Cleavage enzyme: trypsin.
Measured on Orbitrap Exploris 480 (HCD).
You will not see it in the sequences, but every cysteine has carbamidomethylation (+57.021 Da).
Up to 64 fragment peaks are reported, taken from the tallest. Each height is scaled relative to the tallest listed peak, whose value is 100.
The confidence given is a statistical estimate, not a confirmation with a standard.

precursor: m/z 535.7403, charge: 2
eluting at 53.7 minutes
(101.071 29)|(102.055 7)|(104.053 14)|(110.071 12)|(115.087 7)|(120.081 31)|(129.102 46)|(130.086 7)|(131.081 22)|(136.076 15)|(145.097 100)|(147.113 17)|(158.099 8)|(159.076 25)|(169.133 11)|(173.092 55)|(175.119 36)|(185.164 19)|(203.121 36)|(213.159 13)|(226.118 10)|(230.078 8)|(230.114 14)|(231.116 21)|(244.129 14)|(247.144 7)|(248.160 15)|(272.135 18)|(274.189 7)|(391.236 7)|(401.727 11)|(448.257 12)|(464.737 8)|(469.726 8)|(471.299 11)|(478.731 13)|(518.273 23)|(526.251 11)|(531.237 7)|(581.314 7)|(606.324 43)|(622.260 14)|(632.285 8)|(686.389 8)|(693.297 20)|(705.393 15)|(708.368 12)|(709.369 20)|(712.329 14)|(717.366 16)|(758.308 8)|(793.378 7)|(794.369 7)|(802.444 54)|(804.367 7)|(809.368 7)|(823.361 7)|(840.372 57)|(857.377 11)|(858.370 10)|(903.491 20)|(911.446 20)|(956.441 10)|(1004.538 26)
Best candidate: MVFACSEAR, probability 0.99
Mods: only the fixed ones
Formula: C44H71N13O14S2
Monoisotopic mass: 1069.4685 Da
Precursor mass error: -2.3 ppm
Explained intensity: 20%
Bonds covered: 4 of 8
Measured neutral mass: 1069.466 Da
Peak annotations:
(101.071 29) = ?|(102.055 7) = imm. E|(104.053 14) = imm. M|(110.071 12) = ?|(115.087 7) = ?|(120.081 31) = imm. F|(129.102 46) = ?|(130.086 7) = ?|(131.081 22) = ?|(136.076 15) = ?|(145.097 100) = ?|(147.113 17) = ?|(158.099 8) = ?|(159.076 25) = ?|(169.133 11) = ?|(173.092 55) = ?|(175.119 36) = y1+|(185.164 19) = ?|(203.121 36) = a2+|(213.159 13) = ?|(226.118 10) = ?|(230.078 8) = ?|(230.114 14) = ?|(231.116 21) = b2+|(244.129 14) = ?|(247.144 7) = ?|(248.160 15) = ?|(272.135 18) = ?|(274.189 7) = ?|(391.236 7) = ?|(401.727 11) = ?|(448.257 12) = ?|(464.737 8) = ?|(469.726 8) = ?|(471.299 11) = ?|(478.731 13) = ?|(518.273 23) = ?|(526.251 11) = ?|(531.237 7) = ?|(581.314 7) = ?|(606.324 43) = ?|(622.260 14) = y5+|(632.285 8) = ?|(686.389 8) = ?|(693.297 20) = y6+|(705.393 15) = ?|(708.368 12) = ?|(709.369 20) = ?|(712.329 14) = ?|(717.366 16) = ?|(758.308 8) = ?|(793.378 7) = ?|(794.369 7) = ?|(802.444 54) = ?|(804.367 7) = ?|(809.368 7) = ?|(823.361 7) = ?|(840.372 57) = y7+|(857.377 11) = ?|(858.370 10) = ?|(903.491 20) = ?|(911.446 20) = ?|(956.441 10) = ?|(1004.538 26) = ?
Looks chimeric with: TAADDKTTPVGTGPFK, charge 3, m/z 535.94; its peaks: y1+ 147.11, b2+ 173.09, b3+ 244.13, y3+ 391.24, y4+ 448.26, y6+ 606.32, y7+ 705.39, y8+ 802.44, b8+ 804.37, y9+ 903.49, y10+ 1004.54